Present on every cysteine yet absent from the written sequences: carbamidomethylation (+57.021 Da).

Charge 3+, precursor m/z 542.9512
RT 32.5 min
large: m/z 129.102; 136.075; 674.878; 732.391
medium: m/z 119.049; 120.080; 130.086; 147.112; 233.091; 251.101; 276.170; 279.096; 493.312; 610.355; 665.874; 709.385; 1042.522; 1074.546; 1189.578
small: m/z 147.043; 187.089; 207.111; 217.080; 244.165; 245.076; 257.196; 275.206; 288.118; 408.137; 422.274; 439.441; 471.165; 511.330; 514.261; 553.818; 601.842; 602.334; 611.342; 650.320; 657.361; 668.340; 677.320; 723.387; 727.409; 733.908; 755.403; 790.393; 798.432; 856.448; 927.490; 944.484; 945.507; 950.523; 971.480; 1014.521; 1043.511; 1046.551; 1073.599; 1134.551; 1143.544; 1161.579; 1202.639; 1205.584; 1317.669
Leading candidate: YDELRLQSEAFKK
Match probability: 99%
Not ruled out: n/a
PTMs: none; Formula: C73H115N19O23; Calculated monoisotopic mass: 1625.8413 Da; Bond coverage: 10 of 12; Protein match: Coiled-coil domain-containing protein 89 (CCDC89, Q8N998); Residues: 341-353; Organism: Homo sapiens; Precursor neutral mass: 1625.832 Da; Residues whose order the peaks leave open: L6-Q7, S8-E9
Peak annotations: 147.11 y1 | 275.21 y2 | 422.27 y3 | 493.31 y4 | 709.39 y6 | 950.52 y8 | 553.82 y9++ | 610.36 y10++ | 674.88 y11++ | 732.39 y12++ | 279.10 b2 | 408.14 b3 | 677.32 b5 | 1205.58 b10 | 129.10 y1-H2O | 130.09 y1-NH3 | 257.20 y2-H2O | 601.84 y10-NH3++ | 665.87 y11-H2O++ | 723.39 y12-H2O++ | 251.10 a2 | 217.08 int SE | 245.08 int DE | 276.17 int FK | 288.12 int SEA | 511.33 int LRLQ | 514.26 int DELR | 120.08 imm(F) | 136.08 imm(Y)

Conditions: The specimen is from Homo sapiens. Fragmentation by HCD.